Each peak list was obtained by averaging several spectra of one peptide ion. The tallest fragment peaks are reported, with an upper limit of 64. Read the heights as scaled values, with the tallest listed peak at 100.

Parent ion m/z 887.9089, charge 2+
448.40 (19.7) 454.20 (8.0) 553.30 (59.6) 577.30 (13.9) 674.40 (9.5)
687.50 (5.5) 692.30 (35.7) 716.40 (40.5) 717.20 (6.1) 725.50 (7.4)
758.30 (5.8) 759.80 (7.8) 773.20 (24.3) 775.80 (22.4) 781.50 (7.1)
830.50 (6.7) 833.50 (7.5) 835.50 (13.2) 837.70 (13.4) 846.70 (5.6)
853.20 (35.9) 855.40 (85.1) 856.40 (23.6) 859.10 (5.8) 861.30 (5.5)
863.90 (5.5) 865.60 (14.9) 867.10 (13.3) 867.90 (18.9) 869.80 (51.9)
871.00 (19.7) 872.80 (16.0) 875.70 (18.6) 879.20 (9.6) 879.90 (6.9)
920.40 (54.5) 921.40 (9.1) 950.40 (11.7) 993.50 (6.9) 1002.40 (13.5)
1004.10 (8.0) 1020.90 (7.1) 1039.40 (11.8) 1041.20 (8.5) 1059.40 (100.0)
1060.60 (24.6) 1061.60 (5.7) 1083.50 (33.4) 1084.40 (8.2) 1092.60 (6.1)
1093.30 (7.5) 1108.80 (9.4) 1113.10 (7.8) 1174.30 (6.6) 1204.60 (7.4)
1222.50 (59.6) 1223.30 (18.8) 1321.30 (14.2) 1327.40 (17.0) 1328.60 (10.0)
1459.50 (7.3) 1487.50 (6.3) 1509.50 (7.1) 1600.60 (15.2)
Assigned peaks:
448.40	y3 +C(+57.02)LR
577.30	y4 +E
692.30	y5 +D
855.40	y6 +Y
1002.40	y7 +F
1059.40	y8 +G
1222.50	y9 +Y
725.50	y11++ +QV
775.80	y12++ +T
454.20	b4
553.30	b5 +V
716.40	b6 +Y
920.40	b8 +GF
1083.50	b9 +Y
1487.50	b12 +DEC(+57.02)
1600.60	b13 +L
1204.60	y9-H2O
879.20	precursor-H2O++
856.40	y6 M+1
921.40	b8 M+1
1060.60	y8 M+1
1084.40	b9 M+1
1223.30	y9 M+1
Candidate peptides:
1. Q(-17.03)ITQVYGFYDEC(+57.02)LR (secure, 99%)
Formula: C80H115N19O25S; Bond coverage: 12 of 13; Residues the ladder does not order: Q1-I2

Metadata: The specimen is from Schizosaccharomyces pombe. Fragmentation mode: CID. MS2 resolution: low (0.5 m/z tolerance).